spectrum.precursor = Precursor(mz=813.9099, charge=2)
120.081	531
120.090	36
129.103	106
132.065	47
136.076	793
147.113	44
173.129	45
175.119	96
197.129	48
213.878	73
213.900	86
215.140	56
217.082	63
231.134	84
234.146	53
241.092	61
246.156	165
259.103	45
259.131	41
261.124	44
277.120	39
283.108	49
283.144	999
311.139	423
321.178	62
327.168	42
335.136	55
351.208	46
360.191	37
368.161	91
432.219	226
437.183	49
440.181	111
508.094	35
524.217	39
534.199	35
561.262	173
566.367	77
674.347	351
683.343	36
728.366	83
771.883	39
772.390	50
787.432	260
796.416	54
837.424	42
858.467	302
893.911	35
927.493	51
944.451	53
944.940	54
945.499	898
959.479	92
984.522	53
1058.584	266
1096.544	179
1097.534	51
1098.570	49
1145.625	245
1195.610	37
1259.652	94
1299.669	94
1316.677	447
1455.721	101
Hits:
1) FYGNSLSAILEGEAR: confident
Error: +0.2 ppm
Intensity explained: 72%
Taxon: Mus musculus
Residues the ladder does not order: F1-Y2, G12-E13
Identified fragments: 120.081: imm F, 136.076: imm Y, 175.119: y1, 241.092: internal GNS-H2O, 246.156: y2, 259.103: internal GNS, 283.144: a2, 311.139: b2, 335.136: internal YGN, 368.161: b3, 432.219: y4, 561.262: y5, 674.347: y6, 787.432: y7, 858.467: y8, 927.493: y9-H2O, 945.499: y9, 1058.584: y10, 1145.625: y11, 1195.610: b11, 1259.652: y12, 1316.677: y13

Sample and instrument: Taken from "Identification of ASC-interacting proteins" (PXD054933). The sample was obtained from Mus musculus. BMDMs primed with LPS (500 ng/mL, 4 h) then ATP (5 mM, 20 min); lysates immunoprecipitated with anti-ASC antibody; LC-MS/MS on Q Exactive HF. Experimental condition: material: bone marrow-derived macrophages; genotype: wild type; treatment: LPS plus ATP; dose: LPS 500 ng/mL, ATP 5 mM; extract: anti-ASC immunoprecipitation. The proteins had been digested by trypsin. MS/MS on Q Exactive HF, fragmentation by HCD.